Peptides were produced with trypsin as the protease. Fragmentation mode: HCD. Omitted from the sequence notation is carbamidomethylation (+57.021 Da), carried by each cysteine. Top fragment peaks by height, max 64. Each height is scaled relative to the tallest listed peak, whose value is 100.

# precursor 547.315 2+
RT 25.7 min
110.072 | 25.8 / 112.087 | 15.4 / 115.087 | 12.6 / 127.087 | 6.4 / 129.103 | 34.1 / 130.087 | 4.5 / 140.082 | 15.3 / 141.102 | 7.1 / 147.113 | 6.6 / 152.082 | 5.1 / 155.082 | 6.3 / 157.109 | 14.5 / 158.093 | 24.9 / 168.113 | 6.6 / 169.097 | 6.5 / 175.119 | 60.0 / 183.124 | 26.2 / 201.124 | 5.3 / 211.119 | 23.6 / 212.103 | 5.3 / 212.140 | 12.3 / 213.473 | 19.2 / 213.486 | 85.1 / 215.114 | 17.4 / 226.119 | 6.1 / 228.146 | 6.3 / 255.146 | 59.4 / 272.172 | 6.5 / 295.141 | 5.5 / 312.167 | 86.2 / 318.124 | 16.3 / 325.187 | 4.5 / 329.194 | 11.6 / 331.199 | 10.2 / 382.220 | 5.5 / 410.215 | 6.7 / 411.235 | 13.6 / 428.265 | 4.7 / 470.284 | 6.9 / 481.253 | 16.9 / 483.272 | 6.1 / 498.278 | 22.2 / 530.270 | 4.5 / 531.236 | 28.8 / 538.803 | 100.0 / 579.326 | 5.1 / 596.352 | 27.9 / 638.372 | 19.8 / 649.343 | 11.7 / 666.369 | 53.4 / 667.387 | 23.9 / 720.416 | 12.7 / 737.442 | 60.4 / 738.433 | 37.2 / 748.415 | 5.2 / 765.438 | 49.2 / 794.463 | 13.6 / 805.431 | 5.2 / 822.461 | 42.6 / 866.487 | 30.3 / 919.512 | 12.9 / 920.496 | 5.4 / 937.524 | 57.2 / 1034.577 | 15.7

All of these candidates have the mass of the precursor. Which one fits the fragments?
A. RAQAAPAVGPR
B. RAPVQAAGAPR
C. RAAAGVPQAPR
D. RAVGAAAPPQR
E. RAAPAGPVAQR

A: RAQAAPAVGPR. Match counts for b and y ions: 15 for A, 7 for B, 8 for C, 5 for D and 6 for E.

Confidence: 0.99
Ion assignments:
  112.087 immonium R-NH3
  127.087 internal GP-CO
  141.102 internal AP-CO
  155.082 internal GP
  157.109 y1-H2O
  158.093 y1-NH3
  169.097 internal AP
  175.119 y1
  211.119 b2-NH3
  228.146 b2
  255.146 y2-NH3
  272.172 y2
  312.167 y3-NH3
  325.187 internal PAVG
  329.194 y3
  410.215 b4-NH3
  411.235 y4-NH3
  428.265 y4
  470.284 a5
  481.253 b5-NH3
  498.278 b5
  538.803 precursor-NH3^2
  579.326 y6-NH3
  596.352 y6
  638.372 a7
  649.343 b7-NH3
  666.369 b7
  667.387 y7
  737.442 a8
  738.433 y8
  748.415 b8-NH3
  765.438 b8
  794.463 a9
  805.431 b9-NH3
  822.461 b9
  866.487 y9
  919.512 b10
  920.496 y10-NH3
  937.524 y10